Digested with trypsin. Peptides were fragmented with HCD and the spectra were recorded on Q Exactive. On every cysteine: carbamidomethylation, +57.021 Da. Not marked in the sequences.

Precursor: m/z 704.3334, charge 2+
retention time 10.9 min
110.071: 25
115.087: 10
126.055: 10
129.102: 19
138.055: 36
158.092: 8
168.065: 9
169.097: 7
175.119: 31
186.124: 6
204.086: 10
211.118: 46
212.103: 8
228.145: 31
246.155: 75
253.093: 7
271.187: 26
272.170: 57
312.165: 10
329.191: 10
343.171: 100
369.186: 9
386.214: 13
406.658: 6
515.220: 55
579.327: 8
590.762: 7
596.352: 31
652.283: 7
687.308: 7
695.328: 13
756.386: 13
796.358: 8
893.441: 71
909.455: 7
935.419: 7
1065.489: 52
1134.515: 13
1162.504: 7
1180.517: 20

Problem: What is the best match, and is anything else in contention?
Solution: ARN[Deamidated]GDHCPLGPGR (confident)

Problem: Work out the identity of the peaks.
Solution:
343.17  b3
893.44  y8
515.22  b5
1065.49  y10
211.12  b2-17
175.12  y1
228.15  b2
596.35  y6
110.07  Imm-H
1180.52  y11
386.21  y4
756.39  y7
695.33  prec-18^2
329.19  y3
312.17  y3-17
369.19  y4-17
158.09  y1-17
212.10  GPG internal
579.33  y6-17
1162.50  y11-18
253.09  DH internal
652.28  b6
590.76  y11^2
406.66  b7^2

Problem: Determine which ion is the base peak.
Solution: The peak at m/z 343.171 is assigned to b3, which represents the first 3 residues (ARN), charge 1+.

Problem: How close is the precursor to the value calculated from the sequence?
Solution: +3.5 ppm, based on a calculated m/z of 704.3309.

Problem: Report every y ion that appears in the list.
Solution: y1, y3, y4, y6, y7, y8, y10 and y11.